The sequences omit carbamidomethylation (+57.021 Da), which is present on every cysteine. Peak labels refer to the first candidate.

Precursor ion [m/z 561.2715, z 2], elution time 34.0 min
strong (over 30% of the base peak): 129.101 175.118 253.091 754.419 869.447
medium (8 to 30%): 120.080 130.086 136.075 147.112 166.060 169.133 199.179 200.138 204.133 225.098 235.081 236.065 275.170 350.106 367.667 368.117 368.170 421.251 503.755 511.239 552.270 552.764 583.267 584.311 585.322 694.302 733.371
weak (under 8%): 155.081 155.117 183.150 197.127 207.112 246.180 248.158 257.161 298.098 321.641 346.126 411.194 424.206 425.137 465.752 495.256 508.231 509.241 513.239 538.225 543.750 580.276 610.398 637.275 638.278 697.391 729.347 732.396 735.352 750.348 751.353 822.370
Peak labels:
175.12: y1+ +R
421.25: y3+ +FV
584.31: y4+ +Y
697.39: y5+ +L
754.42: y6+ +G
869.45: y7+ +D
503.76: y8++ +H
253.09: b2+ +DH
368.12: b3+ +D
425.14: b4+ +G
538.23: b5+ +L
257.16: y2-NH3+
235.08: b2-H2O+
350.11: b3-H2O+
225.10: a2+
552.27: precursor-H2O++
120.08: Imm-F
136.08: Imm-Y
Candidate peptides: {"DHDGLYFVR": "99%"}
Elemental formula: C51H72N14O15; Calculated mass: 1120.5302 Da; Precursor error: -1.5 ppm; Share of listed intensity explained: 53%; Bonds covered: 7 of 8; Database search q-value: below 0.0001; Protein match: Disintegrin and metalloproteinase domain-containing protein 10 homolog (sup-17, G5EFD9); Residues: 234-242; Taxon: Caenorhabditis elegans; Neutral mass: 1120.528 Da; Stretches of unproven order: F7-V8

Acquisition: The sample derives from Caenorhabditis elegans. The sample: material: embryos; treatment: heat stress (26 °C); extract: GFP-Trap immunoprecipitation. The proteins had been digested by trypsin. Spectra were acquired by HCD fragmentation; the instrument was Orbitrap Exploris 480.